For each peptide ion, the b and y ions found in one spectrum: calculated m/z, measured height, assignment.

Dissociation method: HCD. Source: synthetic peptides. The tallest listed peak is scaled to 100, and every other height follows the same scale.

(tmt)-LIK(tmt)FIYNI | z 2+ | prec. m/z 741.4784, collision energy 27
246.145 11 y2+
343.254 18 b1+
409.208 7 y3+
456.338 15 b2+
480.836 29 b4++
537.378 94 b5++
618.910 90 b6++
675.931 100 b7++
813.596 12 b3+
1026.619 11 y6+
1073.749 8 b5+
1139.703 11 y7+

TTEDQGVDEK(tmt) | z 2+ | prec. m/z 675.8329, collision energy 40
203.103 32 b2+
332.145 4 b3+
376.276 55 y1+
447.172 8 b4+
505.318 71 y2+
620.345 100 y3+
632.252 2 b6+
719.414 20 y4+
776.435 63 y5+
904.494 8 y6+
1019.521 11 y7+
1148.563 3 y8+

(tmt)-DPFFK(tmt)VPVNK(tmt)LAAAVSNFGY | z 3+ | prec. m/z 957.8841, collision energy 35
182.081 14 y1+
239.103 18 y2+
345.197 100 b1+
386.171 16 y3+
500.214 2 y4+
547.326 57 b5++
589.318 7 b3+
596.860 97 b6++
645.387 4 b7++
694.921 16 b8++
736.387 8 b4+
751.942 6 b9++
930.571 17 b10++
987.113 13 b11++
1022.632 24 b12++
1058.150 26 b13++
1093.669 56 b14++
1143.203 13 b15++
1186.719 8 b16++
1192.713 21 b6+
1243.741 17 b17++
1264.228 16 y19++
1679.932 6 y14+

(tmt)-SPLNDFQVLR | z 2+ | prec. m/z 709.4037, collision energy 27
175.119 33 y1+
317.202 76 b1+
387.271 4 y3+
527.339 5 b3+
551.306 10 y9++
641.382 7 b4+
662.398 100 y5+
756.409 95 b5+
891.468 10 y7+
903.477 8 b6+
1031.536 19 b7+
1101.605 91 y9+
1130.604 19 b8+
1243.688 23 b9+